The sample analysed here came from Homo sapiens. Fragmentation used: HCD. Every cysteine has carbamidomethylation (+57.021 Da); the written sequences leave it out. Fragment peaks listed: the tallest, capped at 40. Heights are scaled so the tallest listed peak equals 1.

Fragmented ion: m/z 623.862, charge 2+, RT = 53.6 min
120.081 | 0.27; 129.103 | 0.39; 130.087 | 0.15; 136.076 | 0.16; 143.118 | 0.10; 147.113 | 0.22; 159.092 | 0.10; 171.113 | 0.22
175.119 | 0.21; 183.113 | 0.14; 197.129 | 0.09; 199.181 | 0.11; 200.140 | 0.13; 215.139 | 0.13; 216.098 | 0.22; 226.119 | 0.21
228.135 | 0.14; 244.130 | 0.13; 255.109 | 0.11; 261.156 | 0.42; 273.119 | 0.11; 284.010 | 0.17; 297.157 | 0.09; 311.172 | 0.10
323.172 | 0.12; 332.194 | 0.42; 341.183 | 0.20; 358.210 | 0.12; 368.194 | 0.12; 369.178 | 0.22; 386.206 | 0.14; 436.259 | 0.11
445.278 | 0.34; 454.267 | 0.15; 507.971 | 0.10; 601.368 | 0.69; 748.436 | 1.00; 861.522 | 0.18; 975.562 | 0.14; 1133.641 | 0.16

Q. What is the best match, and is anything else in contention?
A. IGTNLFGVLANK, probability 99%

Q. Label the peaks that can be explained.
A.
immonium F	120.08
y1-H2O+	129.10
y1-NH3+	130.09
a2+	143.12
y1+	147.11
b2+	171.11
NL-CO internal	200.14
TN internal	216.10
NL internal	228.14
y2-NH3+	244.13
GTN-H2O internal	255.11
y2+	261.16
GTN internal	273.12
y3+	332.19
a4+	358.21
b4-H2O+	368.19
b4-NH3+	369.18
b4+	386.21
y4+	445.28
y6+	601.37
y7+	748.44
y8+	861.52
y9+	975.56
y11+	1133.64

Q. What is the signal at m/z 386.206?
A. m/z 386.206 = b4+; the first 4 residues (IGTN), charge 1+.

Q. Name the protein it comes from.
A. Chromaffin granule amine transporter (SLC18A1, P54219), residues 351 to 362.

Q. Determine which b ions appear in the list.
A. b2 and b4.

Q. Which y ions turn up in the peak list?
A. y1, y2, y3, y4, y6, y7, y8, y9 and y11.